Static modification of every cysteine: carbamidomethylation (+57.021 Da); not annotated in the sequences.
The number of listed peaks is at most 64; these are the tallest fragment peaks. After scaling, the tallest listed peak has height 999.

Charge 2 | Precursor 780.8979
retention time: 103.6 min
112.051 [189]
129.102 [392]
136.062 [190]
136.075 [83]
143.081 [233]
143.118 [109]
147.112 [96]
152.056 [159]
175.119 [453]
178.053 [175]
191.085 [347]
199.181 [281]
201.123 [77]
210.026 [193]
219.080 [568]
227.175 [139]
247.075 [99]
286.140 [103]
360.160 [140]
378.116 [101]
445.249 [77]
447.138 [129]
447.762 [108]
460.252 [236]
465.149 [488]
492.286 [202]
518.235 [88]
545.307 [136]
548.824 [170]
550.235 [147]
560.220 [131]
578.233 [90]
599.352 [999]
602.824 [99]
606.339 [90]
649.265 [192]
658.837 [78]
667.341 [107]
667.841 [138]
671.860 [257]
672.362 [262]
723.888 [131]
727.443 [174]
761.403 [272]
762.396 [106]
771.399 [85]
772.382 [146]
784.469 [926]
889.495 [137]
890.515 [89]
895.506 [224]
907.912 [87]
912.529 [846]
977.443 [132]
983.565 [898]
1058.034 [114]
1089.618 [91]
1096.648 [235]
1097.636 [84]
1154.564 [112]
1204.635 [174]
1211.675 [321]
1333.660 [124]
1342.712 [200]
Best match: SMMDLAQGKPVLDR
Reliability: 0.99
Lower-ranked matches: none in contention
Error: +0.8 ppm
Intensity explained: 64%
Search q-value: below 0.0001
From protein: 1-pyrroline-5-carboxylate dehydrogenase (rocA, P63939)
Measured neutral mass: 1559.781 Da
Peak identities:
y5 599.352
y7 784.469
y9 983.565
y8 912.529
b2 219.080
b4 465.149
y1 175.119
a2 191.085
y11 1211.675
y12++ isotope 672.362
y12++ 671.860
y10 1096.648
y8-NH3 895.506
y9++ 492.286
y12 1342.712
b6 649.265
y6 727.443
y10++ 548.824
a5 550.235
precursor-NH3++ 772.382
MDL internal 360.160
b5-H2O 560.220
b4-H2O 447.138
y8-H2O++ 447.762
MMD internal 378.116
MD internal 247.075
y11++ 606.339
b5 578.233

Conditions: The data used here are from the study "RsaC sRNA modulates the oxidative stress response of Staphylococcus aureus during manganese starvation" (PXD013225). Taxonomy: Staphylococcus aureus. Experimental condition: material: cytoplasmic proteins; method: label-free nanoLC-MS/MS. The proteins underwent trypsin digestion.